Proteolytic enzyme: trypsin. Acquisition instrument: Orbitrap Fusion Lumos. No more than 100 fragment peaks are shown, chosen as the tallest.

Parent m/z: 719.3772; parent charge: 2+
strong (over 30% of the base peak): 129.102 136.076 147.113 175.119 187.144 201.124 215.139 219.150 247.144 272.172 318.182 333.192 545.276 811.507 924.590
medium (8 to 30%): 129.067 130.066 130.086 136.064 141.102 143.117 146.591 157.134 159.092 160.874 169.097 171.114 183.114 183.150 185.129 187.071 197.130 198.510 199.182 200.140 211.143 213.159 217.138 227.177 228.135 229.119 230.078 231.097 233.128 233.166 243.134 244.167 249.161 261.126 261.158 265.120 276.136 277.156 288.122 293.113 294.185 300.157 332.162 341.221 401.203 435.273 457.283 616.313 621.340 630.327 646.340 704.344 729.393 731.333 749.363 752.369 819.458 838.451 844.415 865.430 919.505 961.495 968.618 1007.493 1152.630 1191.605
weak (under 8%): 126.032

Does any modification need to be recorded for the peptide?
No modifications to list.

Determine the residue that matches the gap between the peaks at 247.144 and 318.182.
Subtraction gives 71.038, which matches the residue mass of alanine (A) (71.037).

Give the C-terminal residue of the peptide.
Lysine, i.e. K.

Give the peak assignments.
147.113 (y1 +K), 333.192 (y2 +W), 545.276 (y4 +PD), 616.313 (y5 +A), 731.333 (y6 +D), 844.415 (y7 +I), 1007.493 (y8 +Y), 1191.605 (y10 +AL), 247.144 (b2 +FV), 318.182 (b3 +A), 129.102 (y1-18), 130.086 (y1-17), 219.150 (a2), 300.157 (internal IDA), 136.076 (Y immonium), 159.092 (W immonium)

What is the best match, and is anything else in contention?
1. FVALYIDAPDWK - firm, 99%

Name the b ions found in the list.
b2 and b3.

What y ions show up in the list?
y1, y2, y4, y5, y6, y7, y8 and y10.

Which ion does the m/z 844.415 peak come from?
m/z 844.415 corresponds to y7, i.e. the last 7 residues (IDAPDWK), charge 1+.